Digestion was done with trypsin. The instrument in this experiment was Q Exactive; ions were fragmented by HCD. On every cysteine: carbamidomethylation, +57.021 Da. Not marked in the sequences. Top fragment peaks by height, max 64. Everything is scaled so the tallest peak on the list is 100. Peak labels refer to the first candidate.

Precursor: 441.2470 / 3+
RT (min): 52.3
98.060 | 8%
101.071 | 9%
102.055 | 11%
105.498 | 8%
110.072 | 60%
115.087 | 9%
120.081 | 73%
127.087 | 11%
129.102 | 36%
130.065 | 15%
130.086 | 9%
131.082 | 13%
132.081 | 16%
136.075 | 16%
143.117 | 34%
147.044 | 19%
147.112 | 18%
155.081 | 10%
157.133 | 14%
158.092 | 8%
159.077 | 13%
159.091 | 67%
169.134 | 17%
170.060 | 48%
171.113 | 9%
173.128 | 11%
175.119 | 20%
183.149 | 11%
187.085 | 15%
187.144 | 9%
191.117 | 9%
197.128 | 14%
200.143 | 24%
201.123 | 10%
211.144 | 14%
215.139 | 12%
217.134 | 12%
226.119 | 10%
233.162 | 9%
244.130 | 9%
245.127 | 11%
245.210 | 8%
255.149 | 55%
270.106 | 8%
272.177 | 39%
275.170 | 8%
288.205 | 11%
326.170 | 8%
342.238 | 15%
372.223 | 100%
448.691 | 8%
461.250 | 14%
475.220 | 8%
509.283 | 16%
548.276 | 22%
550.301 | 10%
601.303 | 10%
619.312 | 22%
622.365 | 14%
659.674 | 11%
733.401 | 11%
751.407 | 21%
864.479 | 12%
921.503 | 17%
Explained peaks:
y1 +K 147.112
y3 +GA 275.170
y4 +P 372.223
y5 +H 509.283
y5^2 255.149
y6 +I 622.365
y7 +E 751.407
y8 +I 864.479
y9 +G 921.503
y1-18 129.102
y1-17 130.086
y2-17 201.123
y7-18 733.401
a2 272.177
int(PGA) 226.119
E immonium 102.055
H immonium 110.072
W immonium 159.091
ID: WLTGIEIHPGAK
Conf.: almost certain
Calculated monoisotopic mass: 1320.7190 Da
Mass error: +0.1 ppm
Explained intensity: 43%
Backbone bonds with an ion: 8 of 11
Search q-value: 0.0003
Stretches of unproven order: W1-T3, G10-A11